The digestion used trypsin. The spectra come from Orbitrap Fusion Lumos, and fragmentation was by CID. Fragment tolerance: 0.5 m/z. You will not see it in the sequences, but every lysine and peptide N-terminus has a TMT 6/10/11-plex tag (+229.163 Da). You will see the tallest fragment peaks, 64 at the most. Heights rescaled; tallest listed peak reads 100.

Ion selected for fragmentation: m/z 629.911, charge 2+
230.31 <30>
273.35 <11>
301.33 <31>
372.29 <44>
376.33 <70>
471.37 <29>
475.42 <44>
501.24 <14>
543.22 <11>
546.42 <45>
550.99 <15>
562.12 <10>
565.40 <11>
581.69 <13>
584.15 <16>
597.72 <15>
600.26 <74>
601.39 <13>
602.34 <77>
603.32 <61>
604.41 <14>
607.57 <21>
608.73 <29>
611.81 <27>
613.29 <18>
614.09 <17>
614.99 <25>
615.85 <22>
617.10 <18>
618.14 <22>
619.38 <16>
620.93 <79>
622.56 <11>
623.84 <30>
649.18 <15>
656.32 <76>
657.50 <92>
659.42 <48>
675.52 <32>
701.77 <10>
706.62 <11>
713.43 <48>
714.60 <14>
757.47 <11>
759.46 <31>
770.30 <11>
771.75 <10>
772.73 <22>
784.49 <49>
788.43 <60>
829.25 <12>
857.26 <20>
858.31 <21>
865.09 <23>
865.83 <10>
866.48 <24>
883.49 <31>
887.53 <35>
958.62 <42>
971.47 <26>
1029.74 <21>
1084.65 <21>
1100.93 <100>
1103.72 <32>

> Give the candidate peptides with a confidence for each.
AAVELAVK, 0.99

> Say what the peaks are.
a1 = 273.35, b1 = 301.33, b2 = 372.29, y1 = 376.33, b3 = 471.37, y2 = 475.42, y3 = 546.42, b4 = 600.26, b4 13C = 601.39, precursor-H2O²⁺ = 620.93, y4 = 659.42, b5 = 713.43, b5 13C = 714.60, b6 = 784.49, y5 = 788.43, b7 = 883.49, y6 = 887.53, y7 = 958.62

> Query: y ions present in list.
y1, y2, y3, y4, y5, y6 and y7.